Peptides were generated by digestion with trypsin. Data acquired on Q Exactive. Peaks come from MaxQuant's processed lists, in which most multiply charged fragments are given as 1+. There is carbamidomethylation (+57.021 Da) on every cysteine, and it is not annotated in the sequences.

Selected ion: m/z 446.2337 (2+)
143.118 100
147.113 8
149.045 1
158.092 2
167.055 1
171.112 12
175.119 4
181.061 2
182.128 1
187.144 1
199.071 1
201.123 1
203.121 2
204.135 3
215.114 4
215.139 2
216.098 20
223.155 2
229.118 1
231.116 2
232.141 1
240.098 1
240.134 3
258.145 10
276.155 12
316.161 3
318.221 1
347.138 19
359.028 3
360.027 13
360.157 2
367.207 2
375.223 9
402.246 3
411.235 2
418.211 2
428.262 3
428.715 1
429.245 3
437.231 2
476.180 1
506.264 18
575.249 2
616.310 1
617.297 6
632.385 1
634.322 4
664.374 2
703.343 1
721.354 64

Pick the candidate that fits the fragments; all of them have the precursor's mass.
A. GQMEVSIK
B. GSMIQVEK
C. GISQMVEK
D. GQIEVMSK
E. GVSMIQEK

Answer: C (GISQMVEK).

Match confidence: 0.99
Fragment assignments: 143.118 a2, 147.113 y1, 171.112 b2, 201.123 internal IS, 203.121 internal MV-28, 216.098 internal SQ, 229.118 internal VE, 231.116 internal MV, 240.134 b3-18, 258.145 b3, 276.155 y2, 347.138 internal SQM, 360.157 internal MVE, 375.223 y3, 437.231 parent-18^2, 506.264 y4, 616.310 b6, 617.297 y5-17, 634.322 y5, 703.343 y6-18, 721.354 y6